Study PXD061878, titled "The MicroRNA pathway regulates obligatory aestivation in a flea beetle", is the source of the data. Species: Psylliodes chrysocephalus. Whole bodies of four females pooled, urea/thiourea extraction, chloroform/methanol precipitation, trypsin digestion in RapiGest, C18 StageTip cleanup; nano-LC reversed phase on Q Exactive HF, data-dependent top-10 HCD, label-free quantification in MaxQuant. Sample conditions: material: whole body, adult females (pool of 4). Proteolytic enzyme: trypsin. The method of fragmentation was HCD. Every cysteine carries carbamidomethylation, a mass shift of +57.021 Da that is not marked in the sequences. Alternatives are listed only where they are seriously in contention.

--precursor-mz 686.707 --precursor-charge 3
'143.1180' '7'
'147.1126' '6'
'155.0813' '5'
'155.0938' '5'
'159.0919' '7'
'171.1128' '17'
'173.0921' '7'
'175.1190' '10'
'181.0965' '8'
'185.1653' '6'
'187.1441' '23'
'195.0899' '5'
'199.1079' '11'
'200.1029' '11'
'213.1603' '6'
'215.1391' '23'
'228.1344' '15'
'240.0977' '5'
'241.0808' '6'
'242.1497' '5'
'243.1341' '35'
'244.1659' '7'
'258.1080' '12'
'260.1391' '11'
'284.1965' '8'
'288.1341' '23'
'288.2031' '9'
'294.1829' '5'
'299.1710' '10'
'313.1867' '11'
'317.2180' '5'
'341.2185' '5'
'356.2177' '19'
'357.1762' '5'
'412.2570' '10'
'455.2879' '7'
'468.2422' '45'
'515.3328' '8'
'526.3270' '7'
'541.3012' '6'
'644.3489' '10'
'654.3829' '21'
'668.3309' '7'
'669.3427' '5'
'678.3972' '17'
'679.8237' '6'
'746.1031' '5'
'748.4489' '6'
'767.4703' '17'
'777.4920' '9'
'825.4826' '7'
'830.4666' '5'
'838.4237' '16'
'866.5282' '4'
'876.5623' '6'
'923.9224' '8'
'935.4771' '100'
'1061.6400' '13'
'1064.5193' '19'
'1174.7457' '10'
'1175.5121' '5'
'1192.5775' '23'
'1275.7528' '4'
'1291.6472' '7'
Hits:
1. LELVAQIVQEPCYNILR (99%)
Formula: C92H152N24O27S; Matched intensity: 68%; Backbone bonds with an ion: 14 of 16; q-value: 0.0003; Taxon: Psylliodes chrysocephalus; Neutral mass: 2057.099 Da; Residues whose order the peaks leave open: L1-E2, N14-I15
Peak annotations: 143.1180 [internal VA-28], 171.1128 [internal VA], 175.1190 [y1], 185.1653 [internal LV-28], 200.1029 [internal AQ], 213.1603 [internal LV], 215.1391 [a2], 228.1344 [internal VQ], 240.0977 [internal QE-18], 242.1497 [internal QI], 243.1341 [b2], 258.1080 [internal QE], 284.1965 [internal LVA], 288.2031 [y2], 299.1710 [internal VAQ], 313.1867 [internal AQI], 341.2185 [internal QIV], 356.2177 [b3], 357.1762 [internal VQE], 412.2570 [internal LVAQ], 455.2879 [b4], 468.2422 [y7^2], 515.3328 [y4], 526.3270 [b5], 654.3829 [b6], 678.3972 [y5], 767.4703 [b7], 838.4237 [y6], 866.5282 [b8], 935.4771 [y7], 1064.5193 [y8], 1192.5775 [y9], 1291.6472 [y10]